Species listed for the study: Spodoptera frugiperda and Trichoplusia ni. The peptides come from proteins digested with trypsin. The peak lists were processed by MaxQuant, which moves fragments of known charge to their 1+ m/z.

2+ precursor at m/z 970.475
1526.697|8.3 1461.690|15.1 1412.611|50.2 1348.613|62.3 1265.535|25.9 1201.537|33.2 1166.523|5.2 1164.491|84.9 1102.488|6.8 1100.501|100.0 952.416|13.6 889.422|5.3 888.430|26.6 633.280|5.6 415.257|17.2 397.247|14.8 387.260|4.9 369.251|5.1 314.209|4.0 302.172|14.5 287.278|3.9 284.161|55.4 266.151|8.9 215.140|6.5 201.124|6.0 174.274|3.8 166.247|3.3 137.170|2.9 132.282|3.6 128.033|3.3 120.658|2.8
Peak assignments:
m/z 952.416: y9
m/z 1164.491: y11 +PD
m/z 1265.535: y12 +T
m/z 633.280: y12 2+
m/z 1412.611: y13 +F
m/z 215.140: b2 +IT
m/z 302.172: b3 +S
m/z 415.257: b4 +I
m/z 1100.501: y11-CH4SO
m/z 1348.613: y13-CH4SO
m/z 1461.690: y14-CH4SO
m/z 284.161: b3-H2O
m/z 397.247: b4-H2O
m/z 387.260: a4
m/z 201.124: internal-SI
m/z 314.209: internal-SIL
Likeliest peptide: ITSILFTPDGENM[Oxidation]VSSGR
Estimated confidence: highly likely, 90%
Mods: oxidation on M13; Formula: C82H134N22O30S; Share of listed intensity explained: 80%; Bonds covered: 7 of 17; Protein's organism: Trichoplusia ni; Neutral mass: 1938.935 Da